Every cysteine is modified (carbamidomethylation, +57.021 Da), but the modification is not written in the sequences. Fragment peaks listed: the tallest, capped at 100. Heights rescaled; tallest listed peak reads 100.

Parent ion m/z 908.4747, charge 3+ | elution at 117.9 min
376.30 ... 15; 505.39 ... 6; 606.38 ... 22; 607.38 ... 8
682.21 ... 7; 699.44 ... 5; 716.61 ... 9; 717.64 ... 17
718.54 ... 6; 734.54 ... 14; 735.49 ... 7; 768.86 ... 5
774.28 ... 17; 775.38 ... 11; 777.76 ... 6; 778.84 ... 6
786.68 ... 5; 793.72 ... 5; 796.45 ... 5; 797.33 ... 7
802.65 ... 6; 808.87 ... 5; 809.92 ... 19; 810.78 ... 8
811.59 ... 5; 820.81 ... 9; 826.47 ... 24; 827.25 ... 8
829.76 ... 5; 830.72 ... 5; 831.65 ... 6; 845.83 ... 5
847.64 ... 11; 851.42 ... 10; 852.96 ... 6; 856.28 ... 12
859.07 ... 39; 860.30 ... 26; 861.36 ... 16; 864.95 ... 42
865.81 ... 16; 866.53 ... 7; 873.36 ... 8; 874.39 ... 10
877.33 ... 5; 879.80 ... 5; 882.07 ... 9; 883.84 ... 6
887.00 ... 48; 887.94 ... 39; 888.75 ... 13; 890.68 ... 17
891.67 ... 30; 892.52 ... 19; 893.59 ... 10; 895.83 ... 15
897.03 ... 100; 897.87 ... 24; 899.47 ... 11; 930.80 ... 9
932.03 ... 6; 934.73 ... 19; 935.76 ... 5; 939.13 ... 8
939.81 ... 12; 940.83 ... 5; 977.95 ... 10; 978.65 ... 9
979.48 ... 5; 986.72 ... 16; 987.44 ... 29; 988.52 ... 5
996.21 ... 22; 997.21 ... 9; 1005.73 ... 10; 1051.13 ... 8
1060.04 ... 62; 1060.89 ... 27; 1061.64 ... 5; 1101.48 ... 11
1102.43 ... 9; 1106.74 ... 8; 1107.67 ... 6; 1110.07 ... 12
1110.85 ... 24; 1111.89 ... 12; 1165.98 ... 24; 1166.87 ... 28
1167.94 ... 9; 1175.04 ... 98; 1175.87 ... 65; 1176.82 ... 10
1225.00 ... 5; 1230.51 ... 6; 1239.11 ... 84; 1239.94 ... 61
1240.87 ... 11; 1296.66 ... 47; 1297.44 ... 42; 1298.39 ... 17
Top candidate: M[+15.9949]QLHGIAQPVTAVALATASLQTEKDN, 0.98
Calculated mass: 2722.3960 Da | Precursor error: +2.3 ppm | Share of listed intensity explained: 30% | Neutral mass: 2722.402 Da | Stretches of unproven order: M1-P9, V10-A14, T17-A18, L20-Q21
Labelled peaks:
1175.04,b23²⁺
1239.11,b24²⁺
1060.04,b21²⁺
1296.66,b25²⁺
864.95,b25³⁺
606.38,y5
809.92,b16²⁺
717.64,b14²⁺
774.28,b15²⁺
986.72,b20-H2O²⁺
376.30,y3
895.83,b18²⁺
1110.07,b22²⁺
1005.73,y9 or y20-H2O²⁺
607.38,y5 isotope
939.13,b19²⁺
866.53,y17²⁺
505.39,y4

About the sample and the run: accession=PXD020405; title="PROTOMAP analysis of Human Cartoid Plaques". Species sampled: Homo sapiens. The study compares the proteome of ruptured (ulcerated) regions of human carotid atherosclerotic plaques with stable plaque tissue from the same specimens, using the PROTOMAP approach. The sample: material: carotid atherosclerotic plaque tissue; clinical group: carotid atherosclerosis; method: SDS-PAGE in-gel tryptic digest, label-free LC-MS/MS; fraction: gel band 10. Protein digestion was performed with trypsin. Fragmentation was carried out by CID. Fragment masses are of low resolution, good to about 0.5 m/z.